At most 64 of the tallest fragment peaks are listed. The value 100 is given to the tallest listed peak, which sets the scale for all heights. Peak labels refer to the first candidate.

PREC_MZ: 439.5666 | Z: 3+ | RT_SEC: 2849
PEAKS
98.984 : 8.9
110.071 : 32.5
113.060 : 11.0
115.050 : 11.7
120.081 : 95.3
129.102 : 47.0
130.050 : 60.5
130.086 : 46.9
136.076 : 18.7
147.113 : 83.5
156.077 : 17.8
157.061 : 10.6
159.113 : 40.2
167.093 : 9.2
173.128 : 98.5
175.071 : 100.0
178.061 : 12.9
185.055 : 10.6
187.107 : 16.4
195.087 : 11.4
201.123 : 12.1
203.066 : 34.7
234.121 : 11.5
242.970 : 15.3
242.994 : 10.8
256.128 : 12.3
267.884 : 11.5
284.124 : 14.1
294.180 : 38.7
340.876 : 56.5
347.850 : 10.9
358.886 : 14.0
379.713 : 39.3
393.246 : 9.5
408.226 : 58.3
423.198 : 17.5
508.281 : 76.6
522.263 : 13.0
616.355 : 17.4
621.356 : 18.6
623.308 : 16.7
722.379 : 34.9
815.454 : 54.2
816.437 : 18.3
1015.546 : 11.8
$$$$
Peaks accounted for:
m/z 175.071: a2
m/z 173.128: int(SL-CO)
m/z 120.081: Imm-F
m/z 147.113: y1
m/z 508.281: y4
m/z 408.226: y7++
m/z 815.454: y7
m/z 129.102: y1-H2O
m/z 130.086: y1-NH3
m/z 159.113: int(SV-CO)
m/z 379.713: y6++
m/z 294.180: y2
m/z 203.066: b2
m/z 110.071: Imm-H
m/z 621.356: y5
m/z 423.198: int(GHLD)
m/z 187.107: int(SV)
m/z 284.124: b3-H2O
m/z 201.123: int(SL)
m/z 1015.546: y9
m/z 195.087: int(GH)
m/z 185.055: b2-H2O
m/z 393.246: y3
m/z 167.093: int(GH-CO)
Best match: DSVSLGHLDVFK
Estimated confidence: 99%
Other contenders: none close
Mods: none | Elemental formula: C59H93N15O19 | Theoretical neutral mass: 1315.6772 Da | Mass error: +0.6 ppm | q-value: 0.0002 | Source protein: Myosin-4 (MYO4, P32492) | Protein's organism: Saccharomyces cerevisiae | Observed mass: 1315.678 Da | Residues whose order the peaks leave open: D1-S2, S4-L5

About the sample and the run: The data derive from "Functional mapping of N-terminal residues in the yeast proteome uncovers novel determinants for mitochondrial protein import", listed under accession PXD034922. Taxonomy: Saccharomyces cerevisiae. Sample conditions: strain: BY4741; material: cells; genotype: ARD1-protein A tagged; treatment: bait Ard1p (NatA); extract: IgG affinity purification of translating ribosomes (sel-TRAP). The sample was digested using trypsin. Acquisition: HCD on Q Exactive.